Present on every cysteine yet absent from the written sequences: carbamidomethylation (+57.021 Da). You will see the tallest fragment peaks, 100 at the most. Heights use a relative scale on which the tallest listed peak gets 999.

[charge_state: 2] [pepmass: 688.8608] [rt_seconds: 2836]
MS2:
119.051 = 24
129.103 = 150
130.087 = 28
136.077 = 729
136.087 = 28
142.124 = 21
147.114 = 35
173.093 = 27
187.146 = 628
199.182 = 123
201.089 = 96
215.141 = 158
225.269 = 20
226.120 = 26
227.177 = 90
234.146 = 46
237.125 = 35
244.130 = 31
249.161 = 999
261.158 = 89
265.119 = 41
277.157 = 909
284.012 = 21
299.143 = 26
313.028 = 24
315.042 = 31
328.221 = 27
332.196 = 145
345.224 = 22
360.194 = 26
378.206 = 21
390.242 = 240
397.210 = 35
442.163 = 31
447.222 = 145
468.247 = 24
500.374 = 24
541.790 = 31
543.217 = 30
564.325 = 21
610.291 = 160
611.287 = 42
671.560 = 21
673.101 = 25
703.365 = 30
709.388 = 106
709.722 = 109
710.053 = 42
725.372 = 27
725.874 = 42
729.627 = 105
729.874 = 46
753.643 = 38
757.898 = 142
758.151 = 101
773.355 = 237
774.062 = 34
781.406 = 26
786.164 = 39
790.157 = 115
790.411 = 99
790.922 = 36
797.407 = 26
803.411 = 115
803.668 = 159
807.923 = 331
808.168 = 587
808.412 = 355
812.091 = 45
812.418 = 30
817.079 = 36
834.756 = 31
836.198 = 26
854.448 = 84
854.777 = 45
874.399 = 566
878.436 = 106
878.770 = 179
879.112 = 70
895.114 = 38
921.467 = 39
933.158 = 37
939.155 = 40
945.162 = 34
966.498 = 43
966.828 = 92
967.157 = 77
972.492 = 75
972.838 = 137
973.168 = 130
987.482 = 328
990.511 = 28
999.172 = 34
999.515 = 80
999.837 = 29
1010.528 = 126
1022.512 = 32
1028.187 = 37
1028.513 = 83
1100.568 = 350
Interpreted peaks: 147.114 y1 +K, 261.158 y2 +N, 332.196 y3 +A, 447.222 y4 +D, 610.291 y5 +Y, 773.355 y6 +Y, 874.399 y7 +T, 987.482 y8 +L, 1100.568 y9 +L, 277.157 b2 +YL, 390.242 b3 +L, 129.103 y1-H2O, 130.087 y1-NH3, 244.130 y2-NH3, 541.790 y9-H2O^2+, 249.161 a2, 187.146 int(LT-CO), 199.182 int(LL-CO), 215.141 int(LT), 227.177 int(LL), 237.125 int(TY-CO), 265.119 int(TY), 360.194 int(LTY-H2O), 378.206 int(LTY), 442.163 int(YYD), 543.217 int(TYYD), 136.077 imm(Y)
Putative peptide: YLLLTYYDANK
ID confidence: 99%
Calculated monoisotopic mass: 1375.7024 Da; Precursor error: +3.4 ppm; Intensity explained: 55%; Measured neutral mass: 1375.707 Da; Order taken from the database: Y1-L2

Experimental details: Material from Homo sapiens was analysed. The digestion used trypsin. The experiment used HCD for fragmentation.